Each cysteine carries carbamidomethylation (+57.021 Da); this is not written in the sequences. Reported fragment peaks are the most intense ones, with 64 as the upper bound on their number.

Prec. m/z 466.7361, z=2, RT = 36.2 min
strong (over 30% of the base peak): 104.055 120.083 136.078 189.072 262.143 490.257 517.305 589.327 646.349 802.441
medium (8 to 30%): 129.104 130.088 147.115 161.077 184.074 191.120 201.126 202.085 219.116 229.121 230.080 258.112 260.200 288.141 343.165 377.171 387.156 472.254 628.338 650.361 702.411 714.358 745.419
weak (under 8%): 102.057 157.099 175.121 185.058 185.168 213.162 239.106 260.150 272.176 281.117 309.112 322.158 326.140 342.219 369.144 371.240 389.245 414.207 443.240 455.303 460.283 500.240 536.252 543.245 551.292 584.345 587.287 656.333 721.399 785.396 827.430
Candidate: FAYSM[Oxidation]GIK 0.99
Molecular formula: C43H65N9O12S
Calculated mass: 931.4473 Da
Intensity explained: 33%
Bonds covered: 5 of 7
Protein match: Glucosamine-6-phosphate deaminase (nagB, A0AAW9K6A6)
Organism: Carnobacterium maltaromaticum
Observed mass: 931.458 Da
Stretches of unproven order: S4-G6
Explained peaks: imm. M (104.055), imm. F (120.083), y1-H2O (129.104), y1-NH3 (130.088), imm. Y (136.078), y1 (147.115), a2 (191.120), b2 (219.116), y2 (260.200), y5 (551.292), y6-CH4SO (650.361), y6 (714.358), y7-CH4SO (721.399), y7 (785.396)
Apparently also in the isolation window: MGVEGAELK, charge 2, m/z 467.25; its peaks: b2 (189.072), b3 (288.141), y3 (389.245), y4 (460.283), y5 (517.305), y6 (646.349), y7 (745.419), y8 (802.441)

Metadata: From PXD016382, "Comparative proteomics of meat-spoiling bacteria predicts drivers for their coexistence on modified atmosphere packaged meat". Sample conditions: material: bacterial cells; medium: meat simulation medium; time: exponential growth phase. The peptides result from digestion with trypsin. Fragmentation was carried out by HCD, with Q Exactive HF-X as the instrument.